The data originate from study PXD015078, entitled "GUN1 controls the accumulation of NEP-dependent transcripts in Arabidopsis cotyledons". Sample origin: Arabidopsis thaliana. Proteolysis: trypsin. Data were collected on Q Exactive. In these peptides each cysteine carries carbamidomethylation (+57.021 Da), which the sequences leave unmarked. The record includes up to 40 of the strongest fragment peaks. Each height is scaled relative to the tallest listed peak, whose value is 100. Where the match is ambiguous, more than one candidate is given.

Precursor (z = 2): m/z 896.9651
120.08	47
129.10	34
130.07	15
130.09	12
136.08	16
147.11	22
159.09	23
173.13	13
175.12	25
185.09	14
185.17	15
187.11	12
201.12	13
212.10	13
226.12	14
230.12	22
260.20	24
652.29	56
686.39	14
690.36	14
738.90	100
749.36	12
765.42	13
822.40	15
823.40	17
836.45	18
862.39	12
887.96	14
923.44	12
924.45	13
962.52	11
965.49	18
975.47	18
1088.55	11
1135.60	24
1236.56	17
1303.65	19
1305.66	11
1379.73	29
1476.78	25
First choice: QTSPPFGLEAGTAFELK, very high
Mods: none; Elemental formula: C82H125N19O26; Calculated mass: 1791.9043 Da; Mass error: +6.3 ppm; Species: Arabidopsis thaliana; Order not shown by the fragments: Q1-T2, P5-F6, G7-L8, G11-E15
Assignments: 120.08 = immonium F, 129.10 = y1-H2O, 130.09 = y1-NH3, 147.11 = y1, 185.09 = int. SP, 212.10 = b2-H2O, 230.12 = b2, 260.20 = y2, 690.36 = y13^2, 738.90 = y14^2, 765.42 = y7, 836.45 = y8, 887.96 = precursor-H2O^2, 965.49 = y9, 1135.60 = y11, 1379.73 = y13, 1476.78 = y14